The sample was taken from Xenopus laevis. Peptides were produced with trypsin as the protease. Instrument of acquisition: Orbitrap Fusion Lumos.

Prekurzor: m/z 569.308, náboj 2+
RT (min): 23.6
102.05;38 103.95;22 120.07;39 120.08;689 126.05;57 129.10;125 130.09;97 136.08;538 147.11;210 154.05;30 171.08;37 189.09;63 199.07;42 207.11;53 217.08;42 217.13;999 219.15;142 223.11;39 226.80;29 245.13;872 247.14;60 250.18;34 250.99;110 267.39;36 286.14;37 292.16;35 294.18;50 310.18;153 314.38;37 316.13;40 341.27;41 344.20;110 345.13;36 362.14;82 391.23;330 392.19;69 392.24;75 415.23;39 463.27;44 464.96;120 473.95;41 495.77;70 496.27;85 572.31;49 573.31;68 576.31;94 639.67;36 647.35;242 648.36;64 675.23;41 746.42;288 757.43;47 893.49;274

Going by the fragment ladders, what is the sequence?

A neutral mass of 1136.601 Da follows from the precursor at m/z 569.308 with charge 2+.

Start at 19.018 (water plus a proton) and follow the y series from the C-terminus:
y1 147.11: +128.09 = K
y2 294.18: +147.07 = F
y3 391.23: +97.05 = P
y5 576.31: +185.08 = a gap that fits A + N, or G + Q (order open)
y6 647.35: +71.04 = A
y7 746.42: +99.07 = V
y8 893.49: +147.07 = F
Mass difference, last y ion to MH+: 244.12 = a gap that fits F + P, or L/I + M (order open)

b series | from N-terminus | start H+ (1.007):
b2 245.13: +244.12 = a gap that fits F + P, or L/I + M (order open)
b3 392.19: +147.06 = F

The steps fix [244.12]FVA[185.08]PFK, where a mass stands for residues that they leave open.

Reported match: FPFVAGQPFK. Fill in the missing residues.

244.12: FP, 244.121 by calculation
185.08: GQ, 185.080 by calculation
Whole peptide: calculated 1136.602 Da, measured 1136.601.

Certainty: very high
Explained peaks:
147.11: y1
294.18: y2
391.23: y3
576.31: y5
647.35: y6
746.42: y7
893.49: y8
495.77: y9++
245.13: b2
392.19: b3
129.10: y1-H2O
130.09: y1-NH3
217.13: a2
219.15: internal-FV-CO
247.14: internal-FV
344.20: internal-PFV
415.23: internal-PFVA
120.08: F immonium
496.27: y9++ isotope